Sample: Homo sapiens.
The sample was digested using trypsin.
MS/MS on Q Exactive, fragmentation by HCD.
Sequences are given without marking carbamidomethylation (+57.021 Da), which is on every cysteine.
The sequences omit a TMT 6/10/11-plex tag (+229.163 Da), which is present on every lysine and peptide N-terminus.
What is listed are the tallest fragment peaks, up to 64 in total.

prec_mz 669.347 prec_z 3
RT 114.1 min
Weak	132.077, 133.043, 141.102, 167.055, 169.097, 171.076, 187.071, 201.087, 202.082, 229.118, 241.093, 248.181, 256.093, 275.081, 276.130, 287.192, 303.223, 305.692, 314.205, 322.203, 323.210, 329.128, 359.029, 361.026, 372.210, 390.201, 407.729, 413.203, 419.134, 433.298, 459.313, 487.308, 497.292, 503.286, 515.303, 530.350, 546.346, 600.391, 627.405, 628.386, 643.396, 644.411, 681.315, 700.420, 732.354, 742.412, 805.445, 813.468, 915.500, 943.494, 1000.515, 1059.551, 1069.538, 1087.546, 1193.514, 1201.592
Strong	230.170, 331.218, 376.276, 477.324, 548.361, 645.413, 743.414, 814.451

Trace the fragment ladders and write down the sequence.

Precursor at m/z 669.347 and 3+, hence neutral mass 2005.019 Da.

y ladder, starting at 19.018 for water plus a proton, read from the C-terminus:
y1 376.276: +357.258 = K(+229.16)
y2 477.324: +101.048 = T
y3 548.361: +71.037 = A
y4 645.413: +97.052 = P
y5 805.445: +160.032 = C(+57.02)
How far from the last y ion to MH+? 1200.58 = a gap that this step does not resolve

b series from the N-terminal end, starting value H+ (1.007):
b1 331.218: +330.211 = T with the terminal +229.16
b3 515.303: +184.085 = possibly P + S (order not shown)
b4 628.386: +113.083 = L/I
b5 743.414: +115.028 = D
b6 814.451: +71.037 = A
b7 943.494: +129.043 = E
b8 1000.515: +57.021 = G
b9 1087.546: +87.031 = S
b10 1201.592: +114.046 = N

So far the sequence reads T{184.085}LDAEGSNCPATK, with masses in place of the unread parts. I and L are not distinguished.

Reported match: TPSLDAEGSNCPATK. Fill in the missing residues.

184.085 Da is PS, whose residues add up to 184.085.
Peptide mass: 2005.019 Da (calculated).

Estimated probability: 99%
Explained peaks: 376.276 y1; 477.324 y2; 548.361 y3; 645.413 y4; 323.210 y4²⁺; 805.445 y5; 331.218 b1; 515.303 b3; 628.386 b4; 743.414 b5; 814.451 b6; 943.494 b7; 1000.515 b8; 1087.546 b9; 1201.592 b10; 459.313 y2-H2O; 530.350 y3-H2O; 627.405 y4-H2O; 314.205 y4-H2O²⁺; 681.315 y11-NH3²⁺; 497.292 b3-H2O; 1069.538 b9-H2O; 303.223 a1; 487.308 a3; 600.391 a4; 915.500 a7; 1059.551 a9; 141.102 int(PA-CO); 169.097 int(PA); 187.071 int(DA); 201.087 int(AE); 202.082 int(SN); 229.118 int(LD); 275.081 int(NC); 329.128 int(CPA); 413.203 int(PSLD); 419.134 int(GSNC); 133.043 immonium C(cam); 230.170 intact tag